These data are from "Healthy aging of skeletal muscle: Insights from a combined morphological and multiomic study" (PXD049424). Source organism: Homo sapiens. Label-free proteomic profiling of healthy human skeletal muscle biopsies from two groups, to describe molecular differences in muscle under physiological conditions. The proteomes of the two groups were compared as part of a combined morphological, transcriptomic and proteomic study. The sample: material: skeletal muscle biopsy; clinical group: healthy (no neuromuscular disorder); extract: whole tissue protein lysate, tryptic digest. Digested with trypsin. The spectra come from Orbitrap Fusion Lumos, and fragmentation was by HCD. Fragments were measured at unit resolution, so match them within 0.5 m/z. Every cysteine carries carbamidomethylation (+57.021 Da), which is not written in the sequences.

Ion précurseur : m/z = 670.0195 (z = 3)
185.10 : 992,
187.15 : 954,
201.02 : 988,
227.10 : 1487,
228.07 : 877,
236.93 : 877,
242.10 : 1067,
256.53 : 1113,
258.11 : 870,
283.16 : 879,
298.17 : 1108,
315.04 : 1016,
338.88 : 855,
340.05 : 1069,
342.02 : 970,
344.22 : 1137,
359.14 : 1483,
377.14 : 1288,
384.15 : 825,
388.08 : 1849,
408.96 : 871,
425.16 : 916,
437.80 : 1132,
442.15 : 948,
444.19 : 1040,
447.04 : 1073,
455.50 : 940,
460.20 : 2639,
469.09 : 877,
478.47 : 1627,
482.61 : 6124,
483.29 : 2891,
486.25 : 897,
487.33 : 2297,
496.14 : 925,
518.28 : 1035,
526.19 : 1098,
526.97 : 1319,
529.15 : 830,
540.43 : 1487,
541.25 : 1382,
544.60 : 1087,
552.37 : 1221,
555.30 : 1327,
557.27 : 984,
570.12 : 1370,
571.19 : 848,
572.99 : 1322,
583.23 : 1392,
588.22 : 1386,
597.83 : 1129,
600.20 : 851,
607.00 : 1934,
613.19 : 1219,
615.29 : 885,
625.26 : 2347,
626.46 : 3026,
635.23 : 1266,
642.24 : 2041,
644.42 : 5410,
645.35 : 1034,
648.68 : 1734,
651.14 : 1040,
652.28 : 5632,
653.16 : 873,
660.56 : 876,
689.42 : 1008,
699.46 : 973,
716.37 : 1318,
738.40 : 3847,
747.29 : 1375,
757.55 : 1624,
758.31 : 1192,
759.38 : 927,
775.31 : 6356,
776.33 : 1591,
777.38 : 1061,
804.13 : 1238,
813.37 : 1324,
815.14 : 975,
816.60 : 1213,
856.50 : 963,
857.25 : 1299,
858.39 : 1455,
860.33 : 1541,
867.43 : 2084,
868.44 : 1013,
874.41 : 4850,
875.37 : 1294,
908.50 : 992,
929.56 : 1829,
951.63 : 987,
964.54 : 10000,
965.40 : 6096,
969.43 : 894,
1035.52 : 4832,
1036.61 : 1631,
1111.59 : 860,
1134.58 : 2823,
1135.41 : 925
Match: PNFTIAMVVAPELFTTEK
Assignment confidence: 99%
Modifications: none | Theoretical neutral mass: 2007.0387 Da | Share of listed intensity explained: 44% | Bonds covered: 10 of 17 | From protein: Glycogen debranching enzyme (AGL, P35573) | Residues: 1379-1396 | Protein's organism: Homo sapiens | Neutral mass: 2007.037 Da | Stretches of unproven order: P1-F3, I5-A6, M7-V8, F14-T15, T16-K18
Marked peaks: y8 964.54, b7 or y14(2+) 775.31, y8(2+) 482.61, y8+i 965.40, b6 644.42, b8 874.41, y9 1035.52, y6 738.40, y10 1134.58, b4 460.20, y5 625.26, b9(2+) 487.33, y7 867.43, y9+i 1036.61, b3 359.14, b5-18 555.30, b8+i 875.37, y3 377.14, b15(2+) or y15-18(2+) 816.60, y9(2+) 518.28, b6+i 645.35, y7+i 868.44, b4-18 442.15, y10+i 1135.41, y2-18 258.11